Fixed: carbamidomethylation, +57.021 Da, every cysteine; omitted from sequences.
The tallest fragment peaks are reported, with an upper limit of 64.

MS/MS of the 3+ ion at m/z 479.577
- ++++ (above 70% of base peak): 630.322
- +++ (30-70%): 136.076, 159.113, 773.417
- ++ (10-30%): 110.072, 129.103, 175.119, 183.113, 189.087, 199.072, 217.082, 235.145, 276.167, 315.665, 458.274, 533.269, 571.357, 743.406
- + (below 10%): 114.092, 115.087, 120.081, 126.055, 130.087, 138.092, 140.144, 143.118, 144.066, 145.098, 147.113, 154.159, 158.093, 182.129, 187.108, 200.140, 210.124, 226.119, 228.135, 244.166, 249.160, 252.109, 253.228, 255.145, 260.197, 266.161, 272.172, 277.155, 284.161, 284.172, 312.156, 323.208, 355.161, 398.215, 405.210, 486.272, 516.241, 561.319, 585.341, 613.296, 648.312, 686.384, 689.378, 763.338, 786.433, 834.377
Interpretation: QVLYVADSYNHK, secure, 99%
Bond coverage: 7 of 11 | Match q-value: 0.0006 | Protein: NHL repeat-containing protein 2 (Nhlrc2, Q8BZW8) | Species: Mus musculus | Order taken from the database: Q1-V2, L3-V5, S8-Y9
Fragment ions:
imm. H 110.072
y1-H2O 129.103
y1-NH3 130.087
imm. Y 136.076
y1 147.113
a2 200.140
b2-H2O 210.124
b2 228.135
y2-H2O 266.161
y2 284.172
b3-H2O 323.208
y3 398.215
b4-H2O 486.272
b5-H2O 585.341
y5 648.312
y6 763.338
y7 834.377
Likely also present: SVSDLSVPR [z=2] - y1 175.119, b2 187.108, y2 272.172, y4 458.274, y5 571.357, y6 686.384, y7 773.417

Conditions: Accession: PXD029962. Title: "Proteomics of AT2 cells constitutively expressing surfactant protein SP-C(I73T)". Biological source: Mus musculus. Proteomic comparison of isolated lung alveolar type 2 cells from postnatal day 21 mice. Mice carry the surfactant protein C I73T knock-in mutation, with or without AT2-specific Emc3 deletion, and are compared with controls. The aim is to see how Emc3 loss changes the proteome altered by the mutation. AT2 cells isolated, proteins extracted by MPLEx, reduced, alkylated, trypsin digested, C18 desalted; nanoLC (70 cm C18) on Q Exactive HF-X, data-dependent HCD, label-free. Experimental condition: strain: C57BL/6J; material: isolated lung alveolar type 2 cells; genotype: wild type (WT/CreERT). Enzyme used for proteolysis: trypsin. Spectra were acquired by HCD fragmentation.